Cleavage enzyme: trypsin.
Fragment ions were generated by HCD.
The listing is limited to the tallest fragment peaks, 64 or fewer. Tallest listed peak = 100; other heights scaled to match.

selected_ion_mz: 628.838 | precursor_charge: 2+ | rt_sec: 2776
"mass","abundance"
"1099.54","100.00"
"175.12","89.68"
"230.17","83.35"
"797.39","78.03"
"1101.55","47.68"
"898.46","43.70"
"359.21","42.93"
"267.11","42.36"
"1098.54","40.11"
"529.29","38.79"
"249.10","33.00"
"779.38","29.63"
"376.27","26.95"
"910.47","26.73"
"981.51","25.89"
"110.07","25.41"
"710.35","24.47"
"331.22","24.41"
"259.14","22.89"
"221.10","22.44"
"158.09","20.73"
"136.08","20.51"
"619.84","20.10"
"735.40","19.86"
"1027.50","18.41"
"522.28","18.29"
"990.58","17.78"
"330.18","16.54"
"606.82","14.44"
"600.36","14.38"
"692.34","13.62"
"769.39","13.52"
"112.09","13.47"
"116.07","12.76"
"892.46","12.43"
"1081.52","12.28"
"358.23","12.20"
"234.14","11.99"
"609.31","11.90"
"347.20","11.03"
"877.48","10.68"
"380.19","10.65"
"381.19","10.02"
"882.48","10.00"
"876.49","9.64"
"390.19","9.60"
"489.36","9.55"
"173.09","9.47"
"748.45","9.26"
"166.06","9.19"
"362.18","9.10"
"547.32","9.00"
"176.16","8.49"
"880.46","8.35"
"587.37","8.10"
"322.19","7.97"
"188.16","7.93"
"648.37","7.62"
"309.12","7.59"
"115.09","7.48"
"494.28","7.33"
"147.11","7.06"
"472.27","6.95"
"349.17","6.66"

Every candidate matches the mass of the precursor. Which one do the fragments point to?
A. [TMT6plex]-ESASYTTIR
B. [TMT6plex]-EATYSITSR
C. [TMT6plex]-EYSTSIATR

Option C.

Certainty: 0.99
Assigned peaks: 112.09 [imm R-NH3] | 136.08 [imm Y] | 158.09 [y1-NH3] | 173.09 [int AT] | 175.12 [y1] | 230.17 [whole tag] | 259.14 [y2-NH3] | 330.18 [y3-NH3] | 331.22 [a1] | 347.20 [y3] | 359.21 [b1] | 494.28 [a2] | 522.28 [b2] | 547.32 [y5] | 609.31 [b3] | 619.84 [precursor-H2O++] | 648.37 [y6] | 692.34 [b4-H2O] | 710.35 [b4] | 735.40 [y7] | 769.39 [a5] | 779.38 [b5-H2O] | 797.39 [b5] | 880.46 [y8-H2O] | 882.48 [a6] | 892.46 [b6-H2O] | 898.46 [y8] | 910.47 [b6] | 981.51 [b7]